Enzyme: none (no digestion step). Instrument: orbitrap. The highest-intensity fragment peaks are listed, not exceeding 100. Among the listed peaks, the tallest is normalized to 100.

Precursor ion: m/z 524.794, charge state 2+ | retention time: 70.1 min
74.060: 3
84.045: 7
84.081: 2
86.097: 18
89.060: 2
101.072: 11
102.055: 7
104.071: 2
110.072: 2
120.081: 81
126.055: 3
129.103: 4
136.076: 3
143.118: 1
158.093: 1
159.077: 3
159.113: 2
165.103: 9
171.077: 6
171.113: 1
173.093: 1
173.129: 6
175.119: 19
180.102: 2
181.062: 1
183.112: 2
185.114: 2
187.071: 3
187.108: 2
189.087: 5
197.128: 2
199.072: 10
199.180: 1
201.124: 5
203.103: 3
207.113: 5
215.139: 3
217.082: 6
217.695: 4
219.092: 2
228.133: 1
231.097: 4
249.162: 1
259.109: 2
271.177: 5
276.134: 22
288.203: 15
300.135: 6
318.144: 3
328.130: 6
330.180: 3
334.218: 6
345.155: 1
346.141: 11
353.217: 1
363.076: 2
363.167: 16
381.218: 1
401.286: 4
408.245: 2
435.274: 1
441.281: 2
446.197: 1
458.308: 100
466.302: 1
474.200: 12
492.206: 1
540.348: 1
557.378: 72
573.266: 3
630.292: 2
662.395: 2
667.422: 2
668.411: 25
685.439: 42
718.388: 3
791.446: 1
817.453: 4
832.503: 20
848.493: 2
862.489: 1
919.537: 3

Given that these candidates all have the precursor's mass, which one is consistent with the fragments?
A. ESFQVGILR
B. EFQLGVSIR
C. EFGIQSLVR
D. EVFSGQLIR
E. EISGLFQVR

Answer: A
Matched b and y ions by option: 10 for A, 3 for B, 2 for C, 4 for D and 3 for E.

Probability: 99%
Fragment annotation: 458.308 [y4]; 120.081 [imm. F]; 557.378 [y5]; 685.439 [y6]; 668.411 [y6-NH3]; 276.134 [internal FQ]; 832.503 [y7]; 175.119 [y1]; 86.097 [imm. L/I]; 363.167 [internal SFQ]; 288.203 [y2]; 474.200 [b4-H2O]; 346.141 [b3-H2O]; 101.072 [imm. Q]; 199.072 [b2-H2O]; 102.055 [a1]; 84.045 [imm. E-H2O]; 217.082 [b2]; 189.087 [a2]; 271.177 [y2-NH3]; 401.286 [y3]; 573.266 [b5-H2O]; 919.537 [y8]; 441.281 [y4-NH3]; 408.245 [y7-NH3(2+)]; 630.292 [b6-H2O]; 540.348 [y5-NH3]; 345.155 [internal SFQ-H2O]; 143.118 [internal GI-CO]; 228.133 [internal QV]; 171.113 [internal GI]; 492.206 [b4]; 158.093 [y1-NH3]